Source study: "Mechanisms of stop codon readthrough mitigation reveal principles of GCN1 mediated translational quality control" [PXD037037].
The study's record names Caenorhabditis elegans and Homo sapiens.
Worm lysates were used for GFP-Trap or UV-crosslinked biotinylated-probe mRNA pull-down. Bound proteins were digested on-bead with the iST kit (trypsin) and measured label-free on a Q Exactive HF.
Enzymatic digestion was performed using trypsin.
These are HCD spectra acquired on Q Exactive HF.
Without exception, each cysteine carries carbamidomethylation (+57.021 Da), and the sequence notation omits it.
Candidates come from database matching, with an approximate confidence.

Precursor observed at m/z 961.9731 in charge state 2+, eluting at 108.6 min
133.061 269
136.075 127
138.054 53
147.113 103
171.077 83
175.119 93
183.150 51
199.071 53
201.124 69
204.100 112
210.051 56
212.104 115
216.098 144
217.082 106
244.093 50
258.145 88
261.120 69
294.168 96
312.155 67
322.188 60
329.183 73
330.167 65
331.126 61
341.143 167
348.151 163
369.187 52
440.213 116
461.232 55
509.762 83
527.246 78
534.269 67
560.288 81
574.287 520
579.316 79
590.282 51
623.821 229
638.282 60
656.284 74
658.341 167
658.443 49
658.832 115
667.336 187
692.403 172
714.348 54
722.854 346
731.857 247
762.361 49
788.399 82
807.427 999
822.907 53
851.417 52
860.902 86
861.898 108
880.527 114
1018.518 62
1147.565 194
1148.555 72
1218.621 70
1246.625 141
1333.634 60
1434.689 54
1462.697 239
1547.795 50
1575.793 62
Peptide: HRVWLDPNEVSEISGAN
Confidence: very strong
Mods: none; Calculated mass: 1921.9282 Da; Precursor mass error: +1.8 ppm; Explained intensity: 75%; Source protein: Large ribosomal subunit protein eL19 (rpl-19, O02639); Species: Caenorhabditis elegans; Order not fixed by the main ion series: H1-R2, V3-W4, P7-N8
Fragment ions: 133.061 = y1, 204.100 = y2, 261.120 = y3, 348.151 = y4, 461.232 = y5, 590.282 = y6, 294.168 = b2, 579.316 = b4, 692.403 = b5, 807.427 = b6, 1018.518 = b8, 509.762 = b8^2, 1147.565 = b9, 574.287 = b9^2, 1246.625 = b10, 623.821 = b10^2, 667.336 = b11^2, 1462.697 = b12, 731.857 = b12^2, 1575.793 = b13, 788.399 = b13^2, 244.093 = y3-NH3, 331.126 = y4-NH3, 722.854 = b12-H2O^2, 822.907 = b14-H2O^2, 851.417 = b15-H2O^2, 1547.795 = a13, 199.071 = int SE-H2O, 201.124 = int IS, 212.104 = int PN, 216.098 = int SGA, 217.082 = int SE, 258.145 = int ISG, 312.155 = int SEI-H2O, 329.183 = int ISGA, 330.167 = int SEI, 341.143 = int PNE, 440.213 = int LDPN, 527.246 = int PNEVS